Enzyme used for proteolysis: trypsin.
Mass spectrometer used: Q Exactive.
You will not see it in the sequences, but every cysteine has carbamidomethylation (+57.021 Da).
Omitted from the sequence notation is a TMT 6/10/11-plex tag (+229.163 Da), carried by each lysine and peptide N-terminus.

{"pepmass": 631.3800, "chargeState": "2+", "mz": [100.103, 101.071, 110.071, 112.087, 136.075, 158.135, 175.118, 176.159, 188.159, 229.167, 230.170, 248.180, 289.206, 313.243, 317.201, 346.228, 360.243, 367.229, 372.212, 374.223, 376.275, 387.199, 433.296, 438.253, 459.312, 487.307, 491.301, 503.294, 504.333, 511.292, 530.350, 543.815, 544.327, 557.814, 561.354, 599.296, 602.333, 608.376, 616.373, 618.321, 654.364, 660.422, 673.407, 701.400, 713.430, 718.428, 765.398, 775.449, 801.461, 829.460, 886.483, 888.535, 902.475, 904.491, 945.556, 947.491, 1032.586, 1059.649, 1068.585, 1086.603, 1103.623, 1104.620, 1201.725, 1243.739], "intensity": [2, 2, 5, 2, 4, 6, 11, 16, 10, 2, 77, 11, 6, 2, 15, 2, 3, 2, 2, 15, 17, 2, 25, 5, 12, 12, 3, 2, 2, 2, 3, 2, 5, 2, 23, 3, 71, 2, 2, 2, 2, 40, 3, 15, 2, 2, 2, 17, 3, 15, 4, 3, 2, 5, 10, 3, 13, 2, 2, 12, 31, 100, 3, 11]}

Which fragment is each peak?
230.170 (cleaved tag), 602.333 (b4), 660.422 (y4), 433.296 (y2), 561.354 (y3), 376.275 (y1), 775.449 (y5), 317.201 (b1), 829.460 (b6), 374.223 (b2), 701.400 (b5), 487.307 (b3), 459.312 (a3), 945.556 (y7), 289.206 (a1), 544.327 (y3-NH3), 886.483 (b7), 888.535 (y6), 801.461 (a6), 673.407 (a5), 346.228 (a2), 101.071 (immonium Q)

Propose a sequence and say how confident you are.
SGIDVQGK
P(correct): 99%

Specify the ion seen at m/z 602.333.
That's b4 at m/z 602.333, in other words the first 4 residues (SGID), charge 1+.